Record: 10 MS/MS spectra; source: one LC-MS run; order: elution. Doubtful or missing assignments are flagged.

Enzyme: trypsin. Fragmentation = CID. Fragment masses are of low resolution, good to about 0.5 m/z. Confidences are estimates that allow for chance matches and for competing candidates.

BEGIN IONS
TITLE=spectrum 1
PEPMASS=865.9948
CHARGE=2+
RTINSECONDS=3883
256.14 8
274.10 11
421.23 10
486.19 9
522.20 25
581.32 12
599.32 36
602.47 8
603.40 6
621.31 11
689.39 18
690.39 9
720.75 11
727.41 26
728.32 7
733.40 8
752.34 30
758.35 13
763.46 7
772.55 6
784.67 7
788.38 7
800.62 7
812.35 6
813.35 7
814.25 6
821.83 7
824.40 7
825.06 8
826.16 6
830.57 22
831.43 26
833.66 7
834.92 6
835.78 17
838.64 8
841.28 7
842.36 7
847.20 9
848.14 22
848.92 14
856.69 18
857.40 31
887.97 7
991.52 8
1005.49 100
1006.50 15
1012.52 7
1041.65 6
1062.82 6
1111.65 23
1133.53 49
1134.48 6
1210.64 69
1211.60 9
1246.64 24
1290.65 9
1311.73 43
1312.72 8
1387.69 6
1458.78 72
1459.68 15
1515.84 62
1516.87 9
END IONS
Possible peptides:
#1 LNLVTGATTAVSGGSILR at M+1	0.45
#2 FPASLRGLGSPYIVPR at M+1	0.05
More than one sequence is compatible with the scan.
Fragment matches, assuming the first: {"1311.73": "b15-H2O", "857.40": "parent-NH3(2+)", "752.34": "b8-H2O", "1111.65": "b12-NH3", "689.39": "y7", "856.69": "parent-H2O(2+)", "581.32": "b6-NH3", "421.23": "y9-H2O(2+)", "690.39": "y7 13C", "1290.65": "y14", "602.47": "y6", "842.36": "y9-NH3", "788.38": "y8", "1041.65": "b11"}

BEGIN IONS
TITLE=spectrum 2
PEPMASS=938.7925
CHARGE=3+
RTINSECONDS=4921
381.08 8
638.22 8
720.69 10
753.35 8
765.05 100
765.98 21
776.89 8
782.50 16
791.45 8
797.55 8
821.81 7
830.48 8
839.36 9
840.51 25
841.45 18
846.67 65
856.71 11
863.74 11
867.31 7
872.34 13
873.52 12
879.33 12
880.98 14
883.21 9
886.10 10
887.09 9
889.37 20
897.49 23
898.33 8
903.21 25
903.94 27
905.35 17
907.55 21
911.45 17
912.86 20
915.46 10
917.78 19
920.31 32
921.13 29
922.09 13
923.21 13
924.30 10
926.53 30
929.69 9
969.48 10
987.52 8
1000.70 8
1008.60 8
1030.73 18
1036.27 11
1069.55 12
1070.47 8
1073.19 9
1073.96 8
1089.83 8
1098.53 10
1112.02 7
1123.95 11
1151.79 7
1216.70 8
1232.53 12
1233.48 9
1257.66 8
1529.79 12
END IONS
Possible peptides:
#1 ELAQLLQAQNALESAYTQSDAGEFSK at M+2	0.80
Fragment matches: {"840.51": "y8", "1030.73": "b19(2+)", "872.34": "b16(2+)", "1232.53": "y11", "1069.55": "y10", "1123.95": "b21(2+)", "863.74": "b16-H2O(2+)", "1073.19": "y20(2+)", "1233.48": "y11 13C", "1070.47": "y10 13C", "1216.70": "b23(2+)", "638.22": "y6", "753.35": "y7", "381.08": "y3", "867.31": "b8"}

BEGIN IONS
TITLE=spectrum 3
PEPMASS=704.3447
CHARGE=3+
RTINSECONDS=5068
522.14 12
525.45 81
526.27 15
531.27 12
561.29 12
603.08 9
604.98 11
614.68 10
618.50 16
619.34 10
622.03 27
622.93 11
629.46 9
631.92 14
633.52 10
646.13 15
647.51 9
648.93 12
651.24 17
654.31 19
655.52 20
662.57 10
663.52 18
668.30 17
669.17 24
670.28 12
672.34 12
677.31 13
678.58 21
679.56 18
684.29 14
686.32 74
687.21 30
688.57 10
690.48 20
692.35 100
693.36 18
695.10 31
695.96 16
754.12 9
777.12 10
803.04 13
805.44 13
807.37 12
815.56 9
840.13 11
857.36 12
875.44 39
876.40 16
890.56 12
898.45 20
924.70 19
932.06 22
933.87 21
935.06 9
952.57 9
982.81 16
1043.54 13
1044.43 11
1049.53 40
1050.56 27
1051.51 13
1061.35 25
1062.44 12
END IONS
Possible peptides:
#1 AATADSTQEWPFLMEALTK at M+1	0.99
Fragment matches: {"692.35": "y6", "525.45": "y9(2+)", "1049.53": "y9", "875.44": "b9 or b16(2+)", "1050.56": "y9 13C", "1061.35": "b10", "932.06": "b17(2+)", "898.45": "y15(2+)", "693.36": "y6 13C", "618.50": "y10(2+)", "805.44": "y7", "561.29": "y5", "531.27": "b10(2+)", "1062.44": "b10 13C", "840.13": "b15(2+)", "952.57": "y8"}

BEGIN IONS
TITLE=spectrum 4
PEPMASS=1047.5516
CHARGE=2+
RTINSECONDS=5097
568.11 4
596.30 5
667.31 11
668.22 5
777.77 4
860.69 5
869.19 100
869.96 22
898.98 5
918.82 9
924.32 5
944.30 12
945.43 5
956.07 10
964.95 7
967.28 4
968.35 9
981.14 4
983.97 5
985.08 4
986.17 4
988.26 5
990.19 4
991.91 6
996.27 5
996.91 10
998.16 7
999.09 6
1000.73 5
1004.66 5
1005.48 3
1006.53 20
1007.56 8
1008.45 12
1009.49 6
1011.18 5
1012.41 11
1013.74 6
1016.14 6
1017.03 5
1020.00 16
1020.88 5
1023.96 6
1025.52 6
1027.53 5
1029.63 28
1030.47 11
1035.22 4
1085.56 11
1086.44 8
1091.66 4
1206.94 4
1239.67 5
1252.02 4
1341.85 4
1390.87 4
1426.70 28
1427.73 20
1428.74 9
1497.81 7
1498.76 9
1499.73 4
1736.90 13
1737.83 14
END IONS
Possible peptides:
#1 DAAVPAAAPLMPADLLDLNSK at M+1	0.85
Fragment matches: {"869.19": "y17(2+)", "1426.70": "y13", "1427.73": "y13 13C", "1737.83": "y17 13C", "1736.90": "y17", "1008.45": "b11", "667.31": "b8", "1085.56": "y10", "918.82": "y18(2+)", "1086.44": "y10 13C", "1497.81": "y14", "1009.49": "b11 13C", "596.30": "b7", "668.22": "b8 13C"}

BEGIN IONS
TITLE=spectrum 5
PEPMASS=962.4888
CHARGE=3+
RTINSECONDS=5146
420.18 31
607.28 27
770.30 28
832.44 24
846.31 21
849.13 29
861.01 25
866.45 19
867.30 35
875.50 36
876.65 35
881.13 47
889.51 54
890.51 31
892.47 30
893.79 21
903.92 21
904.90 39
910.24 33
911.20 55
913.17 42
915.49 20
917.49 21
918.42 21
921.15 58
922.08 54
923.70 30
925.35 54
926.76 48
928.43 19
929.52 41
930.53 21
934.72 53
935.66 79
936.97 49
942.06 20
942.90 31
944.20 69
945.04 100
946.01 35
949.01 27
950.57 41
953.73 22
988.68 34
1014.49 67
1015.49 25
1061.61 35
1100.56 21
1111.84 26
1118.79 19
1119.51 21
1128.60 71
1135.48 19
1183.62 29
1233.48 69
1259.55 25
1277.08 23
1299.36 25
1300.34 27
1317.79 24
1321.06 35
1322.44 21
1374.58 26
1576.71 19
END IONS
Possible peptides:
#1 GSVPGYSVNTVDTTGAGDAFVGSLLVSVSK at M+1	0.90
Fragment matches: {"1233.48": "b26(2+)", "889.51": "y9", "875.50": "b19(2+)", "1061.61": "b11", "1321.06": "y27(2+)", "988.68": "y10", "420.18": "y4", "890.51": "y9 13C", "1183.62": "b25(2+)", "949.01": "b20(2+)", "1259.55": "b13-H2O", "832.44": "y8", "1277.08": "b27(2+)", "1119.51": "y23(2+)", "1135.48": "y11", "866.45": "b19-H2O(2+)"}

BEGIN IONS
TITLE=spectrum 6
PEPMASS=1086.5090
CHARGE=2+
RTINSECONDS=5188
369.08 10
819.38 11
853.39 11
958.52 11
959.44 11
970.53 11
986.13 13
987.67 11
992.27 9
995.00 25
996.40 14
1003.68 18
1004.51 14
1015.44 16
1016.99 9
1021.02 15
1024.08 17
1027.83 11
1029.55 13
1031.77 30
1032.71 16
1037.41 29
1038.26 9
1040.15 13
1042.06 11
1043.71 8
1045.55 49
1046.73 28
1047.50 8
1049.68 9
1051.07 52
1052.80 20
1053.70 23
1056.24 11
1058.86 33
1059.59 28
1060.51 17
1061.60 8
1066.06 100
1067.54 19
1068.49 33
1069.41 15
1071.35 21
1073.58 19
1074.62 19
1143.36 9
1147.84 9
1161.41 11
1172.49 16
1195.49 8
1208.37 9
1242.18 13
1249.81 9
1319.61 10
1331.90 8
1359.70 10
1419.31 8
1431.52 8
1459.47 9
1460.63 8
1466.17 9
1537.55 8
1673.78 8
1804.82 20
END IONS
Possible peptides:
#1 IPGDEEATWVDLYNVMYR at M+1	0.75
Fragment matches: {"1073.58": "y8", "1172.49": "y9", "1029.55": "y17(2+)", "958.52": "y7", "1459.47": "y11", "1195.49": "b11-H2O", "1460.63": "y11 13C"}

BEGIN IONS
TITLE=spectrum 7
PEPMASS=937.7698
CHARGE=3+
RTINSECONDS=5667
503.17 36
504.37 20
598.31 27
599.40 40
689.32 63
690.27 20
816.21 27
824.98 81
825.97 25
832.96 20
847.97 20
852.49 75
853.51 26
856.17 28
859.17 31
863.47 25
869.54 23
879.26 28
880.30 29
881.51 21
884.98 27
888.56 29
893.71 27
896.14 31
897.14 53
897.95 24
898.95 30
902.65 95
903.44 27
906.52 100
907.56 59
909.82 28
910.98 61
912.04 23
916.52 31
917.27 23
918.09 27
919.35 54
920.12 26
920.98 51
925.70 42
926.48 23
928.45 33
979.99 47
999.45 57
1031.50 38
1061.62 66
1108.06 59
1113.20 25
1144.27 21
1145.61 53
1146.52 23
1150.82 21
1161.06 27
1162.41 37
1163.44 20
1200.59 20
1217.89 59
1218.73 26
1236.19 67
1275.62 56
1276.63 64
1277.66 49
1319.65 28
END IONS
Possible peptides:
#1 SPDALNSFINEMSNQYFYSVDIQK at M+1	0.90
Fragment matches: {"906.52": "b16(2+)", "824.98": "b15(2+)", "852.49": "y7", "1061.62": "b18(2+)", "689.32": "y6", "999.45": "y8", "979.99": "b17(2+)", "1162.41": "y9", "503.17": "y4", "1319.65": "b12", "598.31": "b6", "853.51": "y7 13C", "1163.44": "y9 13C", "690.27": "y6 13C"}

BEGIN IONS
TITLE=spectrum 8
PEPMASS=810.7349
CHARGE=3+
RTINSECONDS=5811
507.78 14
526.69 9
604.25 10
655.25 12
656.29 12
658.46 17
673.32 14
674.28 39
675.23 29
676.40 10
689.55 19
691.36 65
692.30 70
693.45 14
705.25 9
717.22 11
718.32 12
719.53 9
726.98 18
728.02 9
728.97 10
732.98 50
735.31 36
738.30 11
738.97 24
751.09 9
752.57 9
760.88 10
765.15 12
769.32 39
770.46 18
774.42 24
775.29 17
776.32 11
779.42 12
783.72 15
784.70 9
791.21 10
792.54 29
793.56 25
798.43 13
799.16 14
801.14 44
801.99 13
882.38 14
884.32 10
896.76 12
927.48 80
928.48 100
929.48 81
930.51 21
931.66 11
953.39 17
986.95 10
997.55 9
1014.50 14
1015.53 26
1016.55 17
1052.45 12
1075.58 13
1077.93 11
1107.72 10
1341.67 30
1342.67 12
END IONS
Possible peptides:
#1 DTPLSEFFNVQVVALNSYEEK at M+1	0.90
Fragment matches: {"769.32": "y6", "738.97": "b13(2+)", "774.42": "b14(2+)", "689.55": "b12(2+)", "770.46": "y6 13C", "953.39": "y8", "882.38": "y7", "655.25": "y5", "1052.45": "y9"}

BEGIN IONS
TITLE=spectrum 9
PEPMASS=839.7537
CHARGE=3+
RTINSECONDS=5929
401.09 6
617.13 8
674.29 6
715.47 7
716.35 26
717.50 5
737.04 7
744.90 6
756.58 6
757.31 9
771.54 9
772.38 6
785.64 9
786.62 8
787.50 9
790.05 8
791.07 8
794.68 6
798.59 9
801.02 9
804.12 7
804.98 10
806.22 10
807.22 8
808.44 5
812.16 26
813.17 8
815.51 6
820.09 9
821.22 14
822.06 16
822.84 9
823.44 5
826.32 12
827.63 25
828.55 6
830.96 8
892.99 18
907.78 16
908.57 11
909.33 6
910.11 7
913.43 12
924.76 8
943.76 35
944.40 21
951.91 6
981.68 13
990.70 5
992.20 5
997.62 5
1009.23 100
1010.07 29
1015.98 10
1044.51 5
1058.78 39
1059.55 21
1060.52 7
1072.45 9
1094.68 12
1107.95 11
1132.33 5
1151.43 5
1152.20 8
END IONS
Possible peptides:
#1 VDDAVMANIEVAVSEVQSSFHLR at M+1	0.60
Fragment matches: {"1009.23": "y18(2+)", "1058.78": "y19(2+)", "943.76": "y17(2+)", "822.06": "b16(2+)", "907.78": "y16(2+)", "794.68": "y14(2+)", "401.09": "b4"}

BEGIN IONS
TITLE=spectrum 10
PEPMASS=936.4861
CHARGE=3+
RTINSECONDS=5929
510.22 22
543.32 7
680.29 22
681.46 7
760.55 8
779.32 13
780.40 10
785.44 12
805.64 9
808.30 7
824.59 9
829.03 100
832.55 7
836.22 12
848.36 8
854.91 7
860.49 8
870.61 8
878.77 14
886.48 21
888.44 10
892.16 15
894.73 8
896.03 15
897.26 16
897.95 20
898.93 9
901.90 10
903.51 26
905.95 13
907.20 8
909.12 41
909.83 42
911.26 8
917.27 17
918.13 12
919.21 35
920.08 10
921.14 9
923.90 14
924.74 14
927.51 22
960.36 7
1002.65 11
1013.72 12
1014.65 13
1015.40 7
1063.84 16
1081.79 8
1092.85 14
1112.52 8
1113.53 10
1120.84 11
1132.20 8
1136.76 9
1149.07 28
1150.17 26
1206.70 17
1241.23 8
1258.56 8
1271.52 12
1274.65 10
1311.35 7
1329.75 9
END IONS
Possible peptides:
#1 SVEQ[Deamidated]VTDALAQAGLESSNLIVGIDFTK at M+1	0.60
#2 SVEQVTDALAQ[Deamidated]AGLESSNLIVGIDFTK at M+1	0.10
#3 SVEQVTDALAQAGLESSN[Deamidated]LIVGIDFTK at M+1	0.05
Fragment matches, assuming the first: {"1149.07": "b23(2+)", "510.22": "y4", "680.29": "y6", "1206.70": "y11 or b24(2+)", "1014.65": "b20(2+)", "779.32": "y7", "1271.52": "b13", "901.90": "b18(2+)", "1132.20": "y22(2+)", "1081.79": "y21(2+)", "681.46": "y6 13C", "1015.40": "b10", "832.55": "y16(2+)"}